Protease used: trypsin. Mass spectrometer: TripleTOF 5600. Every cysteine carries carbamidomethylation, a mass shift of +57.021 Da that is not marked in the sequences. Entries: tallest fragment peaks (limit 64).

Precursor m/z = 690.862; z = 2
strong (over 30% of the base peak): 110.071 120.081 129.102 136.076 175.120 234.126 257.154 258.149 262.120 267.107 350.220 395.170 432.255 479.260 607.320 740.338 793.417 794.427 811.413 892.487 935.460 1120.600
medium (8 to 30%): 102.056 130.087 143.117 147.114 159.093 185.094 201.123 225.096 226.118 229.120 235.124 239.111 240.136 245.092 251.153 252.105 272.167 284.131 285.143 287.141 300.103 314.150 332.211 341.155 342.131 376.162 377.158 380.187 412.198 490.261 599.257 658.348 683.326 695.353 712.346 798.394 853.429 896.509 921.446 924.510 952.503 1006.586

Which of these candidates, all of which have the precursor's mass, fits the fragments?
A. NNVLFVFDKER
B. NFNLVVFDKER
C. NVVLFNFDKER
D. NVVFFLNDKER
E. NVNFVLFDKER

Answer: B, NFNLVVFDKER. A count of matched b and y ions gives 3 for A, 6 for B, 2 for C, 3 for D and 2 for E.

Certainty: 0.90
Fragment annotation: 175.120 y(1)+ +R | 432.255 y(3)+ +KE | 793.417 y(6)+ +VFD | 892.487 y(7)+ +V | 262.120 b(2)+ +NF | 376.162 b(3)+ +N | 287.141 y(2)-NH3+ | 245.092 b(2)-NH3+ | 234.126 a(2)+ | 102.056 Imm-E | 120.081 Imm-F